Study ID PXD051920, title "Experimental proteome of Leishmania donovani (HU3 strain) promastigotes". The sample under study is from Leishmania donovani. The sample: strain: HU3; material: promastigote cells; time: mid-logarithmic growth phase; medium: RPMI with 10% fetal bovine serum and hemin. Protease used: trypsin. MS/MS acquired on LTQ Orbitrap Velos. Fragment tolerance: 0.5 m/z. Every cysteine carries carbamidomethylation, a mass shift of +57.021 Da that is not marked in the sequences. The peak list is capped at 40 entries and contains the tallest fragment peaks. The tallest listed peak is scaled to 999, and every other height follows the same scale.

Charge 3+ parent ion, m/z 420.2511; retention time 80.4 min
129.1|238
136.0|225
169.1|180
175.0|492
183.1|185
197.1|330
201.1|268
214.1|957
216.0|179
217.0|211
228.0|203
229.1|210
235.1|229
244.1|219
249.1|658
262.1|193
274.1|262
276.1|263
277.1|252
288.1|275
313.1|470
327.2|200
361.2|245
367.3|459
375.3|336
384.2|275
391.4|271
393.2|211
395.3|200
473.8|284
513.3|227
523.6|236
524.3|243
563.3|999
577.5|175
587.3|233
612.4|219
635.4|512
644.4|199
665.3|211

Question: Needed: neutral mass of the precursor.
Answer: 1257.731 Da [(m/z − 1.00728) × 3].

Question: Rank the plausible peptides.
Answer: VNVVLVPHPER, confident

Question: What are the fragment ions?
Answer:
b2 214.1
y5 635.4
y1 175.0
b3 313.1
y8^2+ 473.8
y3-NH3 or a4 384.2
y3^2+ 201.1
b7^2+ 361.2
y9^2+ 523.6
b4-NH3 395.3